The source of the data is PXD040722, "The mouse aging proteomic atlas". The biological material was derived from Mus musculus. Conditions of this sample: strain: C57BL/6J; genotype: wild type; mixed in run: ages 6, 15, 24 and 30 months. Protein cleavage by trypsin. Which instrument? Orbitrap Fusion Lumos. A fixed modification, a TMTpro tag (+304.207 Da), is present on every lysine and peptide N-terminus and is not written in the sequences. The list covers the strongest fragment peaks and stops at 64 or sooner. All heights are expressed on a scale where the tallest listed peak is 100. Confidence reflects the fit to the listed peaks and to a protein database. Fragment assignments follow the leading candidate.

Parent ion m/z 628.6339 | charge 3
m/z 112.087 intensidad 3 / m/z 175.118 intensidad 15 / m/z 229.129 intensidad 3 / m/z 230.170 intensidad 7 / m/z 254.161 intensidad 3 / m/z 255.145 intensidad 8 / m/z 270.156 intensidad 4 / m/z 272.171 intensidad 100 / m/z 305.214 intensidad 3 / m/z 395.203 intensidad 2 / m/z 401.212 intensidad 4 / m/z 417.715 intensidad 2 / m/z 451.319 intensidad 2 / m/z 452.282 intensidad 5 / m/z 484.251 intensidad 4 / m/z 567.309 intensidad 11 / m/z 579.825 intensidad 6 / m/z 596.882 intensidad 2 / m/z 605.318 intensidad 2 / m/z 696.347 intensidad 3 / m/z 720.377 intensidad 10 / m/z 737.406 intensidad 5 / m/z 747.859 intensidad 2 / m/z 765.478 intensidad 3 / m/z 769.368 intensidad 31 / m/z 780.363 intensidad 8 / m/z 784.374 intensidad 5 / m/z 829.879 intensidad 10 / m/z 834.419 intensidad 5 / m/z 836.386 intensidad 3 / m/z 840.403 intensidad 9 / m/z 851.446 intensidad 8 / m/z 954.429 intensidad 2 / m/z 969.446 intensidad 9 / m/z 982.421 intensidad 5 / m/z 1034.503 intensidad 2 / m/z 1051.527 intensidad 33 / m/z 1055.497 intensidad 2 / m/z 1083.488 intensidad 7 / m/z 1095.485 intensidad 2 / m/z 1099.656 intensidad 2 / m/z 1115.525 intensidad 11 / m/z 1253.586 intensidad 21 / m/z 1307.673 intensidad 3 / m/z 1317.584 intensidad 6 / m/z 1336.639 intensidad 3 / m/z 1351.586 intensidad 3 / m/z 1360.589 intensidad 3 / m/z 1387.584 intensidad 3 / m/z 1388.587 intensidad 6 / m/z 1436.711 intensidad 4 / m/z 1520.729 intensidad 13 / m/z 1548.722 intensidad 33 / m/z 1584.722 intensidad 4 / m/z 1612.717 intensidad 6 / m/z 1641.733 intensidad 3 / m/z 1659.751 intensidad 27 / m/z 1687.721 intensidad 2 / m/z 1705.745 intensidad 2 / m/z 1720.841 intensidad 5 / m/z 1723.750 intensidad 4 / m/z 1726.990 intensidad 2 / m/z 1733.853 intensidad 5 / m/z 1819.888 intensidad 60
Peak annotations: 175.12 y1 | 272.17 y2 | 401.21 y3 | 1115.53 y9 | 1317.58 y11 | 452.28 b1 | 567.31 b2 | 769.37 b4 | 840.40 b5 | 969.45 b6 | 1083.49 b7 | 1336.64 b9 | 1612.72 b11 | 254.16 y2-18 | 255.15 y2-17 | 484.25 y4-64 | 737.41 y6-64 | 784.37 y6-17 | 851.45 y7-64 | 1051.53 y9-64 | 1253.59 y11-64 | 1548.72 b11-64 | 1055.50 a7 | 1584.72 a11 | 112.09 imm R-17 | 305.21 whole tag
Peptide candidates:
* FDSDAENPRM[Oxidation]EPR | 99%
Modifications: oxidation on M10
Calculated mass: 1882.8804 Da
Backbone bonds with an ion: 10 of 12
Measured neutral mass: 1882.880 Da
Stretches of unproven order: S3-D4, P8-R9